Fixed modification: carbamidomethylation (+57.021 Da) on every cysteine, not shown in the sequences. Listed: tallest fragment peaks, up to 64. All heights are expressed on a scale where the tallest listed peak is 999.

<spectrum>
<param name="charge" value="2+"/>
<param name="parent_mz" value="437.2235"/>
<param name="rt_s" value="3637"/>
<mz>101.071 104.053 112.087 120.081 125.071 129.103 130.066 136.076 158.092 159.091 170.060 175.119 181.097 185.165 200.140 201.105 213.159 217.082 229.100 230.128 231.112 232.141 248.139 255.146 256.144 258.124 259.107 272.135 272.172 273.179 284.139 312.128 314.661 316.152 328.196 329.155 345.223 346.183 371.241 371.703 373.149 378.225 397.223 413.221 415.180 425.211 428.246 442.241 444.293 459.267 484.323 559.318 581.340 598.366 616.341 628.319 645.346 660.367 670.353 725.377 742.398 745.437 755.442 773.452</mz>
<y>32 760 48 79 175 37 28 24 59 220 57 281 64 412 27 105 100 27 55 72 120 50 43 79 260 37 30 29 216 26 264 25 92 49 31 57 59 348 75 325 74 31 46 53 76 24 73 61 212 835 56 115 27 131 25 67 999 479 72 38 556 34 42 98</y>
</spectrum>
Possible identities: {"MPWLGNR": "99%"}
Molecular formula: C39H60N12O9S
Monoisotopic mass: 872.4327 Da
Mass error: -0.3 ppm
Matched intensity: 61%
Bond coverage: 5 of 6
From protein: 3-isopropylmalate dehydratase small subunit (leuD, Q1LKH6)
Species: Cupriavidus metallidurans
Stretches of unproven order: G5-N6
Labelled peaks: 104.053 -> imm(M) | 112.087 -> imm(R-NH3) | 158.092 -> y(1)-NH3 | 159.091 -> imm(W) | 175.119 -> y(1) | 201.105 -> a(2) | 229.100 -> b(2) | 256.144 -> PW-CO internal | 272.135 -> y(2)-NH3 | 284.139 -> PW internal | 314.661 -> y(5)-NH3++ | 329.155 -> y(3)-NH3 | 346.183 -> y(3) | 371.703 -> y(6)++ | 397.223 -> PWL internal | 415.180 -> b(3) | 442.241 -> y(4)-NH3 | 459.267 -> y(4) | 628.319 -> y(5)-NH3 | 645.346 -> y(5) | 725.377 -> y(6)-NH3 | 742.398 -> y(6)
Likely interfering peptide: VLTDVLGR (2+), giving 213.159 -> b(2) | 232.141 -> y(2) | 345.223 -> y(3) | 444.293 -> y(4) | 559.318 -> y(5) | 660.367 -> y(6) | 773.452 -> y(7)

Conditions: The specimen is from Cupriavidus metallidurans CH34. Sample details: medium: Tris-buffered mineral salt medium with sodium gluconate. The enzyme used for digestion was trypsin. Measured on Orbitrap Exploris 480 (HCD).